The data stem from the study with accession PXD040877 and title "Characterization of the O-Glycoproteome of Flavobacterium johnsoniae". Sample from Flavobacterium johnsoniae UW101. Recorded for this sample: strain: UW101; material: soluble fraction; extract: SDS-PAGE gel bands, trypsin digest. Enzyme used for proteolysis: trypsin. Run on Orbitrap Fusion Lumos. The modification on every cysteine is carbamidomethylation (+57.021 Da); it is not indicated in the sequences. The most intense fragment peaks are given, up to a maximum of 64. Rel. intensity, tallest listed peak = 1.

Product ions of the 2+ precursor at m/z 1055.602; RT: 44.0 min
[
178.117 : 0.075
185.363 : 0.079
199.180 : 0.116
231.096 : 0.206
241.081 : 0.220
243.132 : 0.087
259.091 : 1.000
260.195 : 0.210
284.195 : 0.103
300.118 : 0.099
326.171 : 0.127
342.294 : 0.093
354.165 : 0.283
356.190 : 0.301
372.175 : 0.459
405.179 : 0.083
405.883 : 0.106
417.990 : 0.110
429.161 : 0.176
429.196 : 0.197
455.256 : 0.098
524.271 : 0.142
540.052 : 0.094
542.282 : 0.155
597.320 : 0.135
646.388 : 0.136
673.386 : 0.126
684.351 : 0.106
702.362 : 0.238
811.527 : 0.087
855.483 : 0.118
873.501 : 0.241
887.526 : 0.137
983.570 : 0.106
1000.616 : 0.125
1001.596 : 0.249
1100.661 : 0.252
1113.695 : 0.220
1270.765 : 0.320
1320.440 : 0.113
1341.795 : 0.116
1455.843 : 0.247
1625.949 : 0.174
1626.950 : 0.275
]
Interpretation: EELIGINAGIVKTVAENVLK
Conf.: confident
Alternatives: none found
Mods: none
Formula: C94H164N24O30
Intensity explained: 65%
Bonds covered: 12 of 19
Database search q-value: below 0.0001
Species: Flavobacterium johnsoniae
Peak assignments: 231.096: a2, 241.081: b2-H2O, 243.132: internal EL, 259.091: b2, 260.195: y2, 284.195: internal LIG, 354.165: b3-H2O, 356.190: internal GINA, 372.175: b3, 524.271: b5-H2O, 542.282: b5, 673.386: y6, 855.483: y8-H2O, 873.501: y8, 1001.596: y9, 1100.661: y10, 1270.765: y12, 1341.795: y13, 1455.843: y14, 1625.949: y16, 1626.950: y16 13C